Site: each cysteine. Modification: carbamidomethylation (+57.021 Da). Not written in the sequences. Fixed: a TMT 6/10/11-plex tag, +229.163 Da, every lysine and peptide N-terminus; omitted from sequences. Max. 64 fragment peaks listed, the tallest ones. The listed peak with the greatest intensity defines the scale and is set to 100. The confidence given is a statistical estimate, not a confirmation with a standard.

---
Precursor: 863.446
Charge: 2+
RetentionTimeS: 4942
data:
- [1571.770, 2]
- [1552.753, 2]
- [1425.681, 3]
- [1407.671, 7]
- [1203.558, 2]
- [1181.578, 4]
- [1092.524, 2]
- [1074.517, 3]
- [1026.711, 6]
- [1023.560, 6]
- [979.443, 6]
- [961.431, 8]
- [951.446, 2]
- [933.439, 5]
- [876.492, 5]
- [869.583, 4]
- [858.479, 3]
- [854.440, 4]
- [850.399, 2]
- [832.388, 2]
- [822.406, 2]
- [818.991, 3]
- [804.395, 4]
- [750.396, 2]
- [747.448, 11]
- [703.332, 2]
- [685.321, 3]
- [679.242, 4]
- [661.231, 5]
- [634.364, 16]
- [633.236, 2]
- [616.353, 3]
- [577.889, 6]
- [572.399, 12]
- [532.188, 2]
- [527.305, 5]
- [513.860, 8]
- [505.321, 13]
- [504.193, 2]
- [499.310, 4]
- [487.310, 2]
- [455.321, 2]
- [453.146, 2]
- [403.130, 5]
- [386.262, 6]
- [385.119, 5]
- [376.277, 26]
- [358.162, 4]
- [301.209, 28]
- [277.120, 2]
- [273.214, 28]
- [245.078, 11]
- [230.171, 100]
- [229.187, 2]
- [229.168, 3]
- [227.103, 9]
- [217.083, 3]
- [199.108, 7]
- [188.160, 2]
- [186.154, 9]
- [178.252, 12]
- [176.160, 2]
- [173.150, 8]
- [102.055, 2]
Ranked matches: {"AP[Oxidation]ECFEIEEK": "75%"}
Neutral mass: 1724.877 Da
Explained peaks:
mz,ion
230.171,tag ion
273.214,a1
301.209,b1
376.277,y1
634.364,y3
505.321,y2
747.448,y4
961.431,b6-H2O
1407.671,y9-H2O
386.262,a2
1023.560,y6
979.443,b6
876.492,y5
403.130,internal P[Oxidation]EC
385.119,internal P[Oxidation]EC-H2O
679.242,internal P[Oxidation]ECFE
854.440,p-H2O^2
616.353,y3-H2O
685.321,b4-H2O
858.479,y5-H2O
1074.517,b7-H2O
1425.681,y9
102.055,imm E
703.332,b4
277.120,internal FE
951.446,a6
487.310,y2-H2O
850.399,b5
832.388,b5-H2O
822.406,a5
1092.524,b7
1203.558,b8-H2O

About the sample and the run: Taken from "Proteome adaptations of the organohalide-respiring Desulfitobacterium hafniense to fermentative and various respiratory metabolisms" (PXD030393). The biological material was derived from Desulfitobacterium hafniense DCB-2. Recorded for this sample: strain: DCB-2; material: cells; extract: OFF-Gel peptide fraction; fraction: 01. Cleaved with trypsin. Note that the data were acquired on Orbitrap Fusion Lumos with HCD fragmentation.